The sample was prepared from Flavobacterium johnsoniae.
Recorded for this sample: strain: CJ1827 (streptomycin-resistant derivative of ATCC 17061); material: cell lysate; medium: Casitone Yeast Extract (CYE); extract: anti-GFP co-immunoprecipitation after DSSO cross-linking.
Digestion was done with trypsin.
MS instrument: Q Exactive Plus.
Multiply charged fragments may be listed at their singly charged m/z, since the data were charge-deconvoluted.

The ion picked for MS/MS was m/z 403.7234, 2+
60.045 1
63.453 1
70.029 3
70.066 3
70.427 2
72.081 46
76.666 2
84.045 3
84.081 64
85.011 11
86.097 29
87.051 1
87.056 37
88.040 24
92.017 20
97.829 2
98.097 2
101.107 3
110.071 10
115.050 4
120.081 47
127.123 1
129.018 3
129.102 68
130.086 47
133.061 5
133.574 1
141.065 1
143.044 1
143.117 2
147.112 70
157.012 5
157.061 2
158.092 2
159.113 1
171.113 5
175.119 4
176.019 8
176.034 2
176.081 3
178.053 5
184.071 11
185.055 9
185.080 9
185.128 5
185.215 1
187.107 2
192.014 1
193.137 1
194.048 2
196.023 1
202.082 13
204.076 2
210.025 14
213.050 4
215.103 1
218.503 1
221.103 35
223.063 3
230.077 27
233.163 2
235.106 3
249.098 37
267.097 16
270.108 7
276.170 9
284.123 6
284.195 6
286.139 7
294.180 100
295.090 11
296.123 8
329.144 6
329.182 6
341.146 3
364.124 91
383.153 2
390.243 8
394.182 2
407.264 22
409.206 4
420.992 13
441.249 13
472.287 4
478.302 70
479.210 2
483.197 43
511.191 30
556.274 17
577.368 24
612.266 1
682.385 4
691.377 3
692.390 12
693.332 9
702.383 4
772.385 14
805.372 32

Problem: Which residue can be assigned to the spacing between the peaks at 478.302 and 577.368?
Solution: The spacing comes out at 99.066. That corresponds to valine (V), residue mass 99.068.

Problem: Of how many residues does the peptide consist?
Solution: Length: 7 residues.

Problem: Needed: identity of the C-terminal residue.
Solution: Lysine, K.

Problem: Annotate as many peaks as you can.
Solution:
* 147.11 = y1
* 478.30 = y4
* 577.37 = y5
* 692.39 = y6
* 230.08 = b2
* 329.14 = b3
* 129.10 = y1-H2O
* 130.09 = y1-NH3
* 213.05 = b2-NH3
* 87.06 = a1
* 202.08 = a2
* 72.08 = imm(V)
* 84.08 = imm(K-NH3)
* 86.10 = imm(L/I)
* 88.04 = imm(D)
* 101.11 = imm(K)
* 120.08 = imm(F)

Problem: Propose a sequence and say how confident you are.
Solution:
#1 NDVFIAK (95%)